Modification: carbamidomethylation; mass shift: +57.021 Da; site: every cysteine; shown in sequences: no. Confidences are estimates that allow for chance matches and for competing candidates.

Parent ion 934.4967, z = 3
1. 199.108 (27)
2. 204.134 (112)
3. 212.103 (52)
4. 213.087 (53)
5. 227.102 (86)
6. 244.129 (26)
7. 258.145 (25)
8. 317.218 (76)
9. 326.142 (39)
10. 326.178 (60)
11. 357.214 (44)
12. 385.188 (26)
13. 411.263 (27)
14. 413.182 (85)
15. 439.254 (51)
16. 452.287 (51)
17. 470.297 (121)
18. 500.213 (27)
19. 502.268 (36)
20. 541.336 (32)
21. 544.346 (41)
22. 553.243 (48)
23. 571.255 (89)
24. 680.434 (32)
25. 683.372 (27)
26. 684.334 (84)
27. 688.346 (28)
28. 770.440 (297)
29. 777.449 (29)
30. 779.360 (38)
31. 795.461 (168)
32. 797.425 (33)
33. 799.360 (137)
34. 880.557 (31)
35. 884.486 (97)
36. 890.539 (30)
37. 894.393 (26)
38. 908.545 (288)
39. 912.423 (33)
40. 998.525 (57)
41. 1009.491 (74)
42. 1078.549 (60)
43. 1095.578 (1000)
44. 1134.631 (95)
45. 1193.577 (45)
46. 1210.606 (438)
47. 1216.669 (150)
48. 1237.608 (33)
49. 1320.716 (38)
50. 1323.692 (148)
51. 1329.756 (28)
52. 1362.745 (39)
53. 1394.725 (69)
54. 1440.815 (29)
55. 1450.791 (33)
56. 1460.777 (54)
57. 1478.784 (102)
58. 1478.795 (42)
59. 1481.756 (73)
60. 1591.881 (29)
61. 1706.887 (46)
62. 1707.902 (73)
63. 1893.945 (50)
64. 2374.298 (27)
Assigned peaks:
204.13  y2 +GK
317.22  y3 +L
544.35  y5 +NL
770.44  y7 +PE
884.49  y8 +N
998.53  y9 +N
1095.58  y10 +P
1210.61  y11 +D
1323.69  y12 +I
1394.73  y13 +A
1481.76  y14 +S
1893.95  y17 +PEW
357.21  b3 +LDK
470.30  b4 +L
795.46  b7 +PDI
908.55  b8 +L
1134.63  b10 +PE
1320.72  b11 +W
1478.78  b13 +SA
1591.88  b14 +I
1706.89  b15 +D
1078.55  y10-NH3
1193.58  y11-NH3
452.29  b4-H2O
777.45  b7-H2O
890.54  b8-H2O
1460.78  b13-H2O
1450.79  a13
199.11  internal PE-CO
212.10  internal PN
213.09  internal PD
227.10  internal PE
244.13  internal DK
413.18  internal PEW
439.25  internal LPDI
500.21  internal PEWS
571.26  internal PEWSA
684.33  internal PEWSAI
1707.90  b15 iso1
Candidate: LDKLPDILPEWSAIDPNNPENLLGK
Confidence in the match: confident
Calculated mass: 2800.4647 Da | Explained intensity: 80% | Cleavages seen: 16 of 24 | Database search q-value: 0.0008 | Measured neutral mass: 2800.468 Da | Residues whose order the peaks leave open: L1-K3, P5-I7, P9-E10, P19-E20, N21-L22, G24-K25

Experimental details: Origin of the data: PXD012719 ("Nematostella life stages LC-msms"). Taxon: Nematostella vectensis. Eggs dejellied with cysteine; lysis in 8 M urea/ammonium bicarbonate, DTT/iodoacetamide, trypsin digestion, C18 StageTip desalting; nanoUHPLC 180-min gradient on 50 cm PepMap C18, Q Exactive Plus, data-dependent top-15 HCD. The peptides come from proteins digested with trypsin. Fragments with a clear isotope pattern were recalculated as singly charged ions.